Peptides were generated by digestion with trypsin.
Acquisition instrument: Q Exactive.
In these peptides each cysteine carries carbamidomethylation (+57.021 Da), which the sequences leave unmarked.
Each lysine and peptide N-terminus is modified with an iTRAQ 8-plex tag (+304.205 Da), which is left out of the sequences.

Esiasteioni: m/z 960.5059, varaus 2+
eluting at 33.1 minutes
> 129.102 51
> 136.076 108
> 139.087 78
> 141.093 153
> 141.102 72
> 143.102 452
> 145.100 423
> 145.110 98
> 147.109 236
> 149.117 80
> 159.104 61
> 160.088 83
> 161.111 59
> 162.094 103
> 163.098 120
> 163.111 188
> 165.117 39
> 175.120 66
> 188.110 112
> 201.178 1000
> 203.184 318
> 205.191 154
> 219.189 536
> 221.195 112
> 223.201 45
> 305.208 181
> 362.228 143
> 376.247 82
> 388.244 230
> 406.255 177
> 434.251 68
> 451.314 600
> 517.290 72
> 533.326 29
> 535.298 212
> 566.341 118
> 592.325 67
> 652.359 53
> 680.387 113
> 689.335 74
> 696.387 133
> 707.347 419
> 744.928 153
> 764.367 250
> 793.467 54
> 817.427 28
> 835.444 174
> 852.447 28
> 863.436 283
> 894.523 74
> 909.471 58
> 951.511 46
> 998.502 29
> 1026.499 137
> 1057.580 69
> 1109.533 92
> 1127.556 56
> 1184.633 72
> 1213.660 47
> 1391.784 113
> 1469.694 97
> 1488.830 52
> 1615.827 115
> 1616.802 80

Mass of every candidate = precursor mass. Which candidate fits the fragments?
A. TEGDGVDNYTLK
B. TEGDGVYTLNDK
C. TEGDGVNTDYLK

Option B: TEGDGVYTLNDK. Count the b and y ions that match: 10 for A, 16 for B and 10 for C.

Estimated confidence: almost certain
Matched peaks:
451.314: y1
566.341: y2
680.387: y3
793.467: y4
894.523: y5
1057.580: y6
1213.660: y8
406.255: b1
535.298: b2
592.325: b3
707.347: b4
764.367: b5
863.436: b6
1026.499: b7
1127.556: b8
1469.694: b11
517.290: b2-H2O
689.335: b4-H2O
1109.533: b8-H2O
835.444: a6
998.502: a7
951.511: precursor-H2O^2
136.076: immonium Y
305.208: tag ion